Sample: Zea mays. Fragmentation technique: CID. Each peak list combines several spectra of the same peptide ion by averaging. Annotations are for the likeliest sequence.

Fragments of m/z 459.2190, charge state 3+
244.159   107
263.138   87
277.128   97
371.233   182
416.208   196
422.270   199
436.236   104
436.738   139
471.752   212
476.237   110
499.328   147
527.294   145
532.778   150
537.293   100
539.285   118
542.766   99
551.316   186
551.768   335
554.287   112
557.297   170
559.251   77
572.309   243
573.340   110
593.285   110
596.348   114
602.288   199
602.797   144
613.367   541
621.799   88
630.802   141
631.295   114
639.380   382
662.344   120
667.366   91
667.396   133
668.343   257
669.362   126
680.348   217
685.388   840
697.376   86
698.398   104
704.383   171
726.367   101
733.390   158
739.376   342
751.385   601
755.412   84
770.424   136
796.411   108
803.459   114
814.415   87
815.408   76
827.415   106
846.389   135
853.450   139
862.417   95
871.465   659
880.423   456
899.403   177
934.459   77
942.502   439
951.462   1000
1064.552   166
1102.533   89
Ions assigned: 416.208 = y4 | 572.309 = y5 | 685.388 = y6 | 871.465 = y7 | 436.236 = y7^2 | 942.502 = y8 | 471.752 = y8^2 | 1102.533 = y9 | 551.768 = y9^2 | 602.288 = y10^2 | 630.802 = y11^2 | 853.450 = y7-H2O | 542.766 = y9-H2O^2 | 593.285 = y10-H2O^2 | 621.799 = y11-H2O^2 | 527.294 = AWLR internal | 602.797 = y10^2+i | 631.295 = y11^2+i
Likeliest peptide: DGTC(cam)AWLRPDGK (99%)
PTMs: carbamidomethylation on C4
Formula: C58H90N18O19S
Explained intensity: 34%
Bonds covered: 8 of 11